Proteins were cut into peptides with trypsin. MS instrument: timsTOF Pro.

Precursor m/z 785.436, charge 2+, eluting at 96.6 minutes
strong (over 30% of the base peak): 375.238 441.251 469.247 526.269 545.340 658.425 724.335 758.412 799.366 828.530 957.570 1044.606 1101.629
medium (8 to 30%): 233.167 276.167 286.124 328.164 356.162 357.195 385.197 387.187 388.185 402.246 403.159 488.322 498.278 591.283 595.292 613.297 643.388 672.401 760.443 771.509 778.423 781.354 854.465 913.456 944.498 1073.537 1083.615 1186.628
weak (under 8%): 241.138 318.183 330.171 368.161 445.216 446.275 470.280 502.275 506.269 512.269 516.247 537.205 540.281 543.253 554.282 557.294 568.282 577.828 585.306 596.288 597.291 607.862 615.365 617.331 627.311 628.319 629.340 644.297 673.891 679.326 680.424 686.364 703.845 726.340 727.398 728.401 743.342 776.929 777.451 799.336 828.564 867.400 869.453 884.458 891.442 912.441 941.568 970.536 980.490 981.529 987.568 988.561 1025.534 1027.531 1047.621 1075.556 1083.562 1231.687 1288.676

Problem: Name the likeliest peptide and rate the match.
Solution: (-17.03)-QPFIGSEGILGIVTR (very high, 99%)

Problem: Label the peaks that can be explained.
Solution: 828.530 is y8+, 1101.629 is y11+, 545.340 is y5+, 658.425 is y6+, 441.251 is a4+, 526.269 is b5+, 375.238 is y3+, 469.247 is b4+, 957.570 is y9+, 799.366 is b8+, 724.335 is b7-H2O+, 1044.606 is y10+, 613.297 is b6+, 488.322 is y4+, 276.167 is y2+, 771.509 is y7+, 595.292 is b6-H2O+, 781.354 is b8-H2O+, 356.162 is b3+, 328.164 is a3+, 1083.615 is y11-H2O+, 387.187 is internal-IGSE, 585.306 is a6+, 607.862 is y12++, 884.458 is a9+, 1025.534 is b10+, 912.441 is b9+, 776.929 is precursor-NH3++, 470.280 is y9-H2O++, 318.183 is internal-FIG

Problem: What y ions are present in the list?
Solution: y2, y3, y4, y5, y6, y7, y8, y9, y10, y11 and y12.

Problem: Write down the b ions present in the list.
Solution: b3, b4, b5, b6, b8, b9 and b10.

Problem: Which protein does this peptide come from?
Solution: D-2-hydroxyglutarate dehydrogenase, mitochondrial (VCS650_LOCUS13169, A0A814ENC9, Adineta steineri), residues 223 to 237 (shared; other genes: 6).